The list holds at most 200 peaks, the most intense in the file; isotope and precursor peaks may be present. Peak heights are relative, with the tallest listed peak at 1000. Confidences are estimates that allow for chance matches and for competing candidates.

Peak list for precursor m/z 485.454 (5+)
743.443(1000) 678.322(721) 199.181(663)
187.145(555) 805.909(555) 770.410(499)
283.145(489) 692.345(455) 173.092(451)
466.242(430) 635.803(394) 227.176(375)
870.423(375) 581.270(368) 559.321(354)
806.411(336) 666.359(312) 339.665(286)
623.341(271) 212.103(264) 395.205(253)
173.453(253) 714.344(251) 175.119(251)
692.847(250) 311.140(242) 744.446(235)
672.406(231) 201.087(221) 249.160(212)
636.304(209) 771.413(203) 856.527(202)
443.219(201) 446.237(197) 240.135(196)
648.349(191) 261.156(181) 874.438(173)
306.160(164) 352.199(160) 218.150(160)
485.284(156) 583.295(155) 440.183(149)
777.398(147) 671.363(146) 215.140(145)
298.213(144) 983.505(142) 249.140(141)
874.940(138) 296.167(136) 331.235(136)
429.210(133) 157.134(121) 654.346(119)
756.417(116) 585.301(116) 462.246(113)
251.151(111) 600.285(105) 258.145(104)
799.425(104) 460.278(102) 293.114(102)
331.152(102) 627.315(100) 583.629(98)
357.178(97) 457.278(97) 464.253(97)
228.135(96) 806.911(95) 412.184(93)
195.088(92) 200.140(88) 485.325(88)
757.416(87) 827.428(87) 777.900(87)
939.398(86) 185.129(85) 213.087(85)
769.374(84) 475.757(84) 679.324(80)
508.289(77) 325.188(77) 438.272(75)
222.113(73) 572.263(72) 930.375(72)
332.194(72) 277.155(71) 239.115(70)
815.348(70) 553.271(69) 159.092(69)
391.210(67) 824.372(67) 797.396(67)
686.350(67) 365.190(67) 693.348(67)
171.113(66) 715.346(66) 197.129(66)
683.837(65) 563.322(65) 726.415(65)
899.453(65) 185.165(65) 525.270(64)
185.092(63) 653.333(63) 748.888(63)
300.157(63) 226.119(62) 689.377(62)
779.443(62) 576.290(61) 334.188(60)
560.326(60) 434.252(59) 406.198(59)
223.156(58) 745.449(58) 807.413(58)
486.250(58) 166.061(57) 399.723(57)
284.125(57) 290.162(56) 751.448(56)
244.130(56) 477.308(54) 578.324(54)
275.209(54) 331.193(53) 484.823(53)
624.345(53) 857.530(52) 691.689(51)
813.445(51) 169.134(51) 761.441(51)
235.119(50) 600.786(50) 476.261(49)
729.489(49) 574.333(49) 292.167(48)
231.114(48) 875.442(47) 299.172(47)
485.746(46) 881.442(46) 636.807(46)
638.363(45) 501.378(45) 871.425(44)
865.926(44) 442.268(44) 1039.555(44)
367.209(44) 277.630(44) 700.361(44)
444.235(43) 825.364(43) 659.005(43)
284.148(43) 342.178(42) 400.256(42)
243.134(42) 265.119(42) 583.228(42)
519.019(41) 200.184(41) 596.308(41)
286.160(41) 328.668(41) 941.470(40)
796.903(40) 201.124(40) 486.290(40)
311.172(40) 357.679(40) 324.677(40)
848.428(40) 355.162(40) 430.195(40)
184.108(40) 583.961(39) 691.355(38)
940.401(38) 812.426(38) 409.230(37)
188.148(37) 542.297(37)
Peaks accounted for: 187.145 a2 | 805.909 y14++ | 692.345 y11++ | 635.803 y10++ | 806.411 y14++ 13C | 175.119 y1 | 692.847 y11++ 13C | 636.304 y10++ 13C | 443.219 y3 | 874.438 y15++ | 306.160 y2 | 352.199 b3 | 583.295 y15+++ | 777.398 y13++ | 215.140 b2 | 298.213 int ILA | 874.940 y15++ 13C | 462.246 int LHPN | 600.285 y9++ | 583.629 y15+++ 13C | 228.135 int GGI | 806.911 y14++ 13C2 | 777.900 y13++ 13C | 325.188 int PNI | 222.113 y3++ | 572.263 y4 | 930.375 y7 | 815.348 y6 | 797.396 y14-NH3++ | 693.348 y11++ 13C2 | 197.129 b2-H2O | 683.837 y11-NH3++ | 748.888 y12++ | 576.290 int PNIHGG | 334.188 b3-H2O | 807.413 y14++ 13C3 | 691.689 y18+++ 13C | 813.445 b7 | 600.786 y9++ 13C | 875.442 y15++ 13C2 | 636.807 y10++ 13C2 | 865.926 y15-NH3++ | 277.630 y4-H2O++ | 659.005 y17+++ | 796.903 y14-H2O++ | 583.961 y15+++ 13C2 | 691.355 y18+++ | 188.148 a2 13C
Peptide call: TLHPNIHGGILALRDNEEHMR
Assignment confidence: very strong
Modified residues: none
Matched intensity: 26%
Bond coverage: 16 of 20
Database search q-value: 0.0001
Protein match: Bifunctional purine biosynthesis protein PurH (purH, Q8REV6)
Position in protein: 65-85
Taxon: Fusobacterium nucleatum

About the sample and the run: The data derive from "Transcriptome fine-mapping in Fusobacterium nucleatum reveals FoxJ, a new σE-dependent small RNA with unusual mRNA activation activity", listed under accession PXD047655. Derived from Fusobacterium nucleatum subsp. nucleatum ATCC 23726. The sample: strain: ATCC 23726; material: cells; genome: NZ_CP028109.1. Digest: trypsin. Data were collected with HCD fragmentation on Orbitrap Fusion.